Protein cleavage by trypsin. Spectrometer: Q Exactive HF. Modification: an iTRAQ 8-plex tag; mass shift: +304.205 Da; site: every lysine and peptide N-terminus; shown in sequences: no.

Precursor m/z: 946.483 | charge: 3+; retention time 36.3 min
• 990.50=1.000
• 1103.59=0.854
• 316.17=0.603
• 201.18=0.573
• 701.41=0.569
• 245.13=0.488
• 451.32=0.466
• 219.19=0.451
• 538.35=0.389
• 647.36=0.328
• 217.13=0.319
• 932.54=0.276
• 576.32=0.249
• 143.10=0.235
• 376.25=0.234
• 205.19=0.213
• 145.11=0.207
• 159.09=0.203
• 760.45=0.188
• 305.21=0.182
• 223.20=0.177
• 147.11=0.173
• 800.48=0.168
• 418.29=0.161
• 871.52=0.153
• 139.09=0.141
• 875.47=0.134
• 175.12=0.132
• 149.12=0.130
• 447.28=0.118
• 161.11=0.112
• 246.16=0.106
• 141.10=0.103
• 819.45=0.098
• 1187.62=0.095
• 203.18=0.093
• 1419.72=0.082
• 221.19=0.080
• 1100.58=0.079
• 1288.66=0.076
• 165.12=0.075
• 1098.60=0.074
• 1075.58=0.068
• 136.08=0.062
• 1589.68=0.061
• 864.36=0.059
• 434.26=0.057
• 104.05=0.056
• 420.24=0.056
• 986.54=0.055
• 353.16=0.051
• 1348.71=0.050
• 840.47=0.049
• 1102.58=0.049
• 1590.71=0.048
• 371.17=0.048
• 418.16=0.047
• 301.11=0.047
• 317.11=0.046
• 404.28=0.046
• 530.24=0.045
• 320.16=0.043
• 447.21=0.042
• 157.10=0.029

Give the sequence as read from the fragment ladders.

The precursor appears at m/z 946.483 with charge 3+; its neutral mass is 2836.427 Da.

The y series is read from the C-terminus and starts from water plus a proton (19.018):
y1 451.32: +432.30 = K(+304.21)
y2 538.35: +87.03 = S
y3 701.41: +163.06 = Y
y4 800.48: +99.07 = V
y5 871.52: +71.04 = A
y6 986.54: +115.02 = D
y7 1100.58: +114.04 = N
y8 1187.62: +87.04 = S
y9 1288.66: +101.04 = T
Difference between MH+ and the last y ion: 1548.77 = unidentified residues

Series: b; read from: N-terminus; start: a proton (1.007):
b1 376.25: +375.24 = A with the terminal +304.21
b2 447.28: +71.03 = A
b3 576.32: +129.04 = E
b4 647.36: +71.04 = A
b5 760.45: +113.09 = L/I
b6 875.47: +115.02 = D
b7 990.50: +115.03 = D
b8 1103.59: +113.09 = L/I

The complement of y 1288.66 lies 446.19 from b 1103.59: unidentified residues

So far the sequence reads AAEALDDL<446.19>TSNDAVYSK, with masses in place of the unread parts. L = Leu or Ile.

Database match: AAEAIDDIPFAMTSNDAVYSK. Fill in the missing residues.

The gap of 446.19 is PFAM, calculated 446.199.
Calculated mass 2836.441 Da; observed 2836.427 Da.

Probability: 99%
Peak annotations: {"b7": 990.50, "b8": 1103.59, "int. PFA": 316.17, "y3": 701.41, "int. PF": 245.13, "y1": 451.32, "y2": 538.35, "b4": 647.36, "int. PF-CO": 217.13, "b3": 576.32, "b1": 376.25, "b5": 760.45, "cleaved tag": 305.21, "y4": 800.48, "y5": 871.52, "b6": 875.47, "b2": 447.28, "y8": 1187.62, "y7": 1100.58, "y9": 1288.66, "a8": 1075.58, "imm. Y": 136.08, "imm. M": 104.05, "y6": 986.54, "int. NDA": 301.11, "int. SND": 317.11}